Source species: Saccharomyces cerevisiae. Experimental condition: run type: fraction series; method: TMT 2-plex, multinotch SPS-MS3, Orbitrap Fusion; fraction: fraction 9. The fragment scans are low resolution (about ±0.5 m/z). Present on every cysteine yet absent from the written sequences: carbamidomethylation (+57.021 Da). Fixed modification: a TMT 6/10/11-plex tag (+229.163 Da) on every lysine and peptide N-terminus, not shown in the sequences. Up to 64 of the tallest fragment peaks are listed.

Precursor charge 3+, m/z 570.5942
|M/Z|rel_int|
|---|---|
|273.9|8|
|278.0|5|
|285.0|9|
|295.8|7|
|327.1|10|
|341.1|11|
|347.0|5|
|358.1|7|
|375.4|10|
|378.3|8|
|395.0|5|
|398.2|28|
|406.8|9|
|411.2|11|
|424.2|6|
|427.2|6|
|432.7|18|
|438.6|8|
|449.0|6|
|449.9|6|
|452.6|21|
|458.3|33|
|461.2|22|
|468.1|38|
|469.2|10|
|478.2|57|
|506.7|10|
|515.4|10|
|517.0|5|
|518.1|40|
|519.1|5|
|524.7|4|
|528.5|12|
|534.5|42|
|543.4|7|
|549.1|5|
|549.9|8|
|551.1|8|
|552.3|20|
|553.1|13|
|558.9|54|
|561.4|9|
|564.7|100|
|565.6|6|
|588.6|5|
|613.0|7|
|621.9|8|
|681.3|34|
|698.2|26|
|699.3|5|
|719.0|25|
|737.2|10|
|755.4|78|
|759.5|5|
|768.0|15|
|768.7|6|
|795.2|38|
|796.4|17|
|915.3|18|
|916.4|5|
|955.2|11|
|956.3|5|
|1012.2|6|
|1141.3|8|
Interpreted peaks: 564.7 is precursor-H2O+++, 755.4 is y7, 478.2 is b5++, 518.1 is b2, 795.2 is b4, 468.1 is y4, 681.3 is b3, 458.3 is y8++, 398.2 is y10+++ or b4++, 698.2 is y6, 719.0 is b10++, 915.3 is y8, 768.0 is b11++, 411.2 is y3, 955.2 is b5, 469.2 is y4 isotope, 737.2 is y7-H2O, 515.4 is y9++, 285.0 is y5++, 1141.3 is b7, 273.9 is y2, 378.3 is y7++, 358.1 is b1, 449.0 is y8-H2O++, 1012.2 is b6, 916.4 is y8 isotope, 699.3 is y6 isotope, 956.3 is b5 isotope, 519.1 is b2 isotope
Candidates, best first:
1. QCYNCGETGHVR - 0.99
Modified residues: only the fixed ones | Chemical formula: C66[13C]4H109N22[15N]O23S2 | Share of listed intensity explained: 62% | Protein match: Zinc finger protein GIS2 (GIS2, P53849) | Protein positions: 48-59 | Protein's organism: Saccharomyces cerevisiae | Neutral mass: 1708.761 Da | Order not shown by the fragments: none